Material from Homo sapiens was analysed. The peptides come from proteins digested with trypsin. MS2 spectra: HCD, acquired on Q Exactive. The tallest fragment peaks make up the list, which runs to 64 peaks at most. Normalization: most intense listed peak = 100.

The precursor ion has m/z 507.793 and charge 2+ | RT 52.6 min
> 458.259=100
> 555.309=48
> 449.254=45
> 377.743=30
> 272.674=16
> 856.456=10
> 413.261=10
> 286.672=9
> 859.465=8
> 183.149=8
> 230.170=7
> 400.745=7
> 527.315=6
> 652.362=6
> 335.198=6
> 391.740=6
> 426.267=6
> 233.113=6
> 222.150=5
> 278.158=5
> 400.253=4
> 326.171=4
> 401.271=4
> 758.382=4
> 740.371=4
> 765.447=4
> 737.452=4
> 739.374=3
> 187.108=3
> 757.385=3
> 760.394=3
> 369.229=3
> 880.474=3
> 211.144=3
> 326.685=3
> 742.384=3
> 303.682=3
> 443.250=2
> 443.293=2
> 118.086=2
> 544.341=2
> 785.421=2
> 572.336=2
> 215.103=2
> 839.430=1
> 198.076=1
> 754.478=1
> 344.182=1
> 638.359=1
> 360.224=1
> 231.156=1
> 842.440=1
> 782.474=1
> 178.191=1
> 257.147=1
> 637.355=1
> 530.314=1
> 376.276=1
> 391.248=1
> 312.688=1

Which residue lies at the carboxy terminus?
Residue: valine (V).

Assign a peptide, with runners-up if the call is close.
1. (tmt)-GREPIDV 0.98

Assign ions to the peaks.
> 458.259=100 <?>
> 555.309=48 <b3-NH3>
> 449.254=45 <b6++>
> 377.743=30 <?>
> 272.674=16 <?>
> 856.456=10 <?>
> 413.261=10 <?>
> 286.672=9 <?>
> 859.465=8 <?>
> 183.149=8 <?>
> 230.170=7 <cleaved tag>
> 400.745=7 <?>
> 527.315=6 <?>
> 652.362=6 <b4-NH3>
> 335.198=6 <b4++>
> 391.740=6 <b5++>
> 426.267=6 <b2-NH3>
> 233.113=6 <y2>
> 222.150=5 <?>
> 278.158=5 <?>
> 400.253=4 <?>
> 326.171=4 <PID internal>
> 401.271=4 <?>
> 758.382=4 <?>
> 740.371=4 <?>
> 765.447=4 <b5-NH3>
> 737.452=4 <?>
> 739.374=3 <?>
> 187.108=3 <?>
> 757.385=3 <?>
> 760.394=3 <?>
> 369.229=3 <?>
> 880.474=3 <b6-NH3>
> 211.144=3 <?>
> 326.685=3 <b4-NH3++>
> 742.384=3 <?>
> 303.682=3 <?>
> 443.250=2 <y4>
> 443.293=2 <b2>
> 118.086=2 <y1>
> 544.341=2 <a3>
> 785.421=2 <?>
> 572.336=2 <b3>
> 215.103=2 <y2-H2O>
> 839.430=1 <?>
> 198.076=1 <?>
> 754.478=1 <a5>
> 344.182=1 <?>
> 638.359=1 <?>
> 360.224=1 <?>
> 231.156=1 <?>
> 842.440=1 <?>
> 782.474=1 <b5>
> 178.191=1 <?>
> 257.147=1 <?>
> 637.355=1 <?>
> 530.314=1 <?>
> 376.276=1 <?>
> 391.248=1 <?>
> 312.688=1 <?>

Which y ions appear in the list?
y1, y2 and y4.

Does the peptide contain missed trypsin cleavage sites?
Yes, 1: after R2.

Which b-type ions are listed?
b2, b3, b4, b5 and b6.

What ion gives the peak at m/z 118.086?
Identity of m/z 118.086: y1 - the last residue (V), charge 1+.